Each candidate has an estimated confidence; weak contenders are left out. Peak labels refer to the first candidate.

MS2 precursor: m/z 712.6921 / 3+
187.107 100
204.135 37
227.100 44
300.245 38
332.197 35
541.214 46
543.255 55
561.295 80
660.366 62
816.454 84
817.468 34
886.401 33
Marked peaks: 187.107 = a2; 204.135 = y2; 227.100 = int. EP; 332.197 = y4; 561.295 = y7; 660.366 = y8; 816.454 = y10
Peptide: DVSFTIEPGQM[+15.9949]VGVVGATGAGK
Match confidence: 0.60
Other contenders: other (confidence 0.40)
Measured neutral mass: 2135.054 Da

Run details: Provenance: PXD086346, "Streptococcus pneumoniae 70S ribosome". This one is from Streptococcus pneumoniae TIGR4. Conditions of this sample: strain: TIGR4; material: purified 70S ribosome; genotype: wild type; extract: in-gel trypsin digest, three gel slices. The proteins had been digested by trypsin. The experiment used Q Exactive HF as its mass spectrometer.